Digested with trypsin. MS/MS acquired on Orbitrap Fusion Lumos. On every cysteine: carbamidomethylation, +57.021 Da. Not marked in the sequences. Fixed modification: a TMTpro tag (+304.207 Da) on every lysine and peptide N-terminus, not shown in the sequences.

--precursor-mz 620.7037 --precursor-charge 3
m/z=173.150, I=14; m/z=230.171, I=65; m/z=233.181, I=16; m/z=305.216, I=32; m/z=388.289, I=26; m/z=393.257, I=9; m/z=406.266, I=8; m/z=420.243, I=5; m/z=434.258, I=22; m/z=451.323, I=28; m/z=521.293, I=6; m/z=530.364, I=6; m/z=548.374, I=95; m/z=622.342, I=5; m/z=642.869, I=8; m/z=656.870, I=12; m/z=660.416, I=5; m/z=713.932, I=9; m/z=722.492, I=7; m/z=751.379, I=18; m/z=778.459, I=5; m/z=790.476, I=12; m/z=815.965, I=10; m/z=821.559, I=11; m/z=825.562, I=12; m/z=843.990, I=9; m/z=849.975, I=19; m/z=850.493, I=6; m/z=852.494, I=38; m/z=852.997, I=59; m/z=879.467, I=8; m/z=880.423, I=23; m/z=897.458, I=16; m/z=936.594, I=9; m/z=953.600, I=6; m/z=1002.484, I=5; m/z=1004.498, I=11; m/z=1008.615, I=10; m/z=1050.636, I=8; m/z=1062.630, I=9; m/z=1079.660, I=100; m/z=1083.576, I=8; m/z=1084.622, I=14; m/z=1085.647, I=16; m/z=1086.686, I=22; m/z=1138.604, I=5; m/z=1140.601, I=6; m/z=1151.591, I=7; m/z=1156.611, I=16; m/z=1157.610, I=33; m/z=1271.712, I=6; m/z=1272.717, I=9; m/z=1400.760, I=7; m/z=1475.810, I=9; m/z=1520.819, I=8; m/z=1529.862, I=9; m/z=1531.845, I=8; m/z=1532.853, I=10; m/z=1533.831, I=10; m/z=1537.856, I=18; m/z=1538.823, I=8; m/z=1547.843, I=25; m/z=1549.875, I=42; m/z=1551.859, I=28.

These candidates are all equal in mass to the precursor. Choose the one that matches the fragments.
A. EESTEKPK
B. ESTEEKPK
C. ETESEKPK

The peptide is ESTEEKPK (B). Match counts for b and y ions: 7 for A, 9 for B and 7 for C.

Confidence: 0.99
Assignments: y2 at 548.374, cleaved tag at 305.216, y1 at 451.323, b5 at 880.423, b1 at 434.258, b4 at 751.379, b6^2 at 656.870, y7^2 at 713.932, a1 at 406.266, y2-H2O at 530.364, b2 at 521.293, b3 at 622.342